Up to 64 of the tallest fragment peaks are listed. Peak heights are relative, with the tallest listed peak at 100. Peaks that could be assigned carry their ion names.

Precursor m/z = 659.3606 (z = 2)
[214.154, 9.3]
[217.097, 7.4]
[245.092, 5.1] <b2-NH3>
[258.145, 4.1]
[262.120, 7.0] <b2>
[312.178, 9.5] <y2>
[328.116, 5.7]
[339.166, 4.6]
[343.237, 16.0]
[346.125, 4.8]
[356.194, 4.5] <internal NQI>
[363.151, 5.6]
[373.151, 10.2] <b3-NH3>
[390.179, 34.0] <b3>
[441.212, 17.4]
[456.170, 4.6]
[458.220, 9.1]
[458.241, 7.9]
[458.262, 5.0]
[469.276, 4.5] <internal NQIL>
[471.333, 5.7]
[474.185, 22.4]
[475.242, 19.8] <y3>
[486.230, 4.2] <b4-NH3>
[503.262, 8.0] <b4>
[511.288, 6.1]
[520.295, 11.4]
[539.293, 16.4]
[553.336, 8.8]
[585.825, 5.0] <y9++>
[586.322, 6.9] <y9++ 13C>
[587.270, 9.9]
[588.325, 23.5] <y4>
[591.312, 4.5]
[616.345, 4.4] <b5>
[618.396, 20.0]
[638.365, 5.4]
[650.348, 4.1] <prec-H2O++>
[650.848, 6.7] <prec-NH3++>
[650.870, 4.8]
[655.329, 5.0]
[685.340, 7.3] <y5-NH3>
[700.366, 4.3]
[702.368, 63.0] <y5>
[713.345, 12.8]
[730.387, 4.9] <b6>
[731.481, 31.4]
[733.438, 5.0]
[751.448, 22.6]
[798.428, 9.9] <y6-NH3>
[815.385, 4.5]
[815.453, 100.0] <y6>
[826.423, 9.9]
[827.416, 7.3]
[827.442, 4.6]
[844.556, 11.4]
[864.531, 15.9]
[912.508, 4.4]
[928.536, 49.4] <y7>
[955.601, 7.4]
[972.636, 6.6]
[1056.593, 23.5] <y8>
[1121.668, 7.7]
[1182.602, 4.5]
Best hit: FNQILNIYHR
Confidence: confident
Formula: C61H92N18O15; Precursor mass error: +5.8 ppm; Bonds covered: 8 of 9; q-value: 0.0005; Source protein: Leucine rich repeat containing protein (D4NWE0); Protein positions: 35-44; Order taken from the database: H9-R10

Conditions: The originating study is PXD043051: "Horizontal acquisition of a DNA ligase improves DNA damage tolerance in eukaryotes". Biological source: Adineta vaga. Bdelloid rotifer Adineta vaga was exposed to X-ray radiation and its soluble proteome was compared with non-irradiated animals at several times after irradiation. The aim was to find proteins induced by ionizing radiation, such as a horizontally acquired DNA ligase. Conditions of this sample: material: whole animal soluble protein extract. Protein digestion was performed with trypsin. Mass spectrometer: timsTOF Pro.